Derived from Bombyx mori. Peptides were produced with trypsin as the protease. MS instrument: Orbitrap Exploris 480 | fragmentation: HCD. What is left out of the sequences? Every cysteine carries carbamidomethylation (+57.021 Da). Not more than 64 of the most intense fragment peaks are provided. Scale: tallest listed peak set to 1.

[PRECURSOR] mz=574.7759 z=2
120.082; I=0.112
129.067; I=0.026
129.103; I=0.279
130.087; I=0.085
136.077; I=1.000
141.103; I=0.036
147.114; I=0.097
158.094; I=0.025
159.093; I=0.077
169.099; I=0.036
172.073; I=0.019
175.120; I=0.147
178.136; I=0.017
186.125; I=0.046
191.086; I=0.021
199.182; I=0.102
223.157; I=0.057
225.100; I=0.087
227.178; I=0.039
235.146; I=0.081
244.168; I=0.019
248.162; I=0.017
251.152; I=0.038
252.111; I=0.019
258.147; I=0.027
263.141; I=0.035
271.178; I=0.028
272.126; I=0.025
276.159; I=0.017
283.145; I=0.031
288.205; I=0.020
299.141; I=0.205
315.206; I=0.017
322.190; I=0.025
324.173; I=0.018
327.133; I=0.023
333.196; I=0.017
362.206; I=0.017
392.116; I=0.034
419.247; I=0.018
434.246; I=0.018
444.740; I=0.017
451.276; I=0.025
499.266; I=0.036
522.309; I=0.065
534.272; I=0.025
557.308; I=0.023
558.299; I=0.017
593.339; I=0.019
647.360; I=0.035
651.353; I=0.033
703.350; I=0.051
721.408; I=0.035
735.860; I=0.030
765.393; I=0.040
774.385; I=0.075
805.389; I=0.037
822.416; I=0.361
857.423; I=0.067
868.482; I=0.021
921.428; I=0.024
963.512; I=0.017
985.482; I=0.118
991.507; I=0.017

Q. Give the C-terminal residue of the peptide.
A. Arginine, symbol R.

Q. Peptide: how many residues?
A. Residue count: 9.

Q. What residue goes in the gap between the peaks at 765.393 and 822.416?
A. Subtraction gives 57.023, which matches the residue mass of glycine (G) (57.021).

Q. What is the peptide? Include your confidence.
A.
1) YYGNEAYLR | 99%

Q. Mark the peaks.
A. 136.077 imm Y, 158.094 y1-NH3, 172.073 int GN, 175.120 y1, 271.178 y2-NH3, 288.205 y2, 299.141 a2, 327.133 b2, 434.246 y3-NH3, 522.309 y4, 651.353 y5, 765.393 y6, 805.389 y7-NH3, 822.416 y7, 985.482 y8